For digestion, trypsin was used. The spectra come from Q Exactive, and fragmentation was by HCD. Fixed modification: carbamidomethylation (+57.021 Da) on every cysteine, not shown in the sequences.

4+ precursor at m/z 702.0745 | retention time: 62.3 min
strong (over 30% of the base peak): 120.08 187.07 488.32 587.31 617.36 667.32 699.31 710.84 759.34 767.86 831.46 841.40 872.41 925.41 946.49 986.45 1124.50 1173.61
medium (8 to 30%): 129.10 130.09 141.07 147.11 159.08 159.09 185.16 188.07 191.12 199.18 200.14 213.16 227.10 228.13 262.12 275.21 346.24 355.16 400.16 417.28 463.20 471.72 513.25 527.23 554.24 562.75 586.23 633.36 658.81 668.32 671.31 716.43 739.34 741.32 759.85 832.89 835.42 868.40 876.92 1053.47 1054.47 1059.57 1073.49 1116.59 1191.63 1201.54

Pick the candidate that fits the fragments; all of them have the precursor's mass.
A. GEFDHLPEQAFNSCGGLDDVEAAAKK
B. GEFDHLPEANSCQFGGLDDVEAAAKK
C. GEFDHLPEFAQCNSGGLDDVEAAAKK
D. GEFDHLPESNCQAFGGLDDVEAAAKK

Pick A, GEFDHLPEQAFNSCGGLDDVEAAAKK. Series b and y, matched ions: 27 for A, 18 for B, 19 for C and 18 for D.

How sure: confident
Explained peaks: b6 (699.31), F immonium (120.08), y14 2+ (710.84), y15 2+ (767.86), y12 (1173.61), y9 (946.49), b10 (1124.50), y13 2+ (667.32), y6 (617.36), y5 (488.32), b8 (925.41), y16 2+ (841.40), y8 (831.46), y12 2+ (587.31), b2 (187.07), int(FDHL) (513.25), y1-H2O (129.10), a2 (159.08), y11 (1116.59), b9 2+ (527.23), b10 2+ (562.75), y17 2+ (876.92), b9 isotope (1054.47), y7 (716.43), b9 (1053.47), y1 (147.11), y17-NH3 2+ (868.40), y4 (417.28), a6 (671.31), int(FN) (262.12), int(GGL) (228.13), y2 (275.21), y16-NH3 2+ (832.89), y10 (1059.57), int(FDH) (400.16), int(PEQ) (355.16), y3 (346.24), int(PE) (227.10), b5 (586.23), b8 2+ (463.20), b10-NH3 2+ (554.24), int(AK) (200.14), y1-NH3 (130.09), y13-NH3 2+ (658.81)